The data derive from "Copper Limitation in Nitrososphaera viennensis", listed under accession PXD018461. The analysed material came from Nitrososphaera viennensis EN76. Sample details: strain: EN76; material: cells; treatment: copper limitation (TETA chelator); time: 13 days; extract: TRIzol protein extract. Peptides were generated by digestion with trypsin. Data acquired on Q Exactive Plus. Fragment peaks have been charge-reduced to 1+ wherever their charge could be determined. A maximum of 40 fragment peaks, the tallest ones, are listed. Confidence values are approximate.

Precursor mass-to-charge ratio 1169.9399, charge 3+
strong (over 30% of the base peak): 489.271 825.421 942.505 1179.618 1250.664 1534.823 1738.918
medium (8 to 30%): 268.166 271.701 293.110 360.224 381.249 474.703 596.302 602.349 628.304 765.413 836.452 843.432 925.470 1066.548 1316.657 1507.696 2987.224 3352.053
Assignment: VQGNTIVMVPSESLNSIGFGNLALTEAYLENVK 90%
Mods: none; Mass error: +0.3 ppm; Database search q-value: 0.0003; Measured neutral mass: 3506.798 Da; Residues the ladder does not order: V1-M8, P10-I17, G18-F19, G20-L22, T25-E26, N31-K33
Annotation:
| m/z | ion |
|---|---|
| 360.224 | y3 |
| 489.271 | y4 |
| 602.349 | y5 |
| 765.413 | y6 |
| 836.452 | y7 |
| 1066.548 | y9 |
| 1179.618 | y10 |
| 1250.664 | y11 |
| 1534.823 | y14 |
| 1738.918 | y16 |
| 843.432 | b8 |
| 942.505 | b9 |
| 596.302 | b6-NH3 |
| 825.421 | b8-H2O |
| 925.470 | b9-NH3 |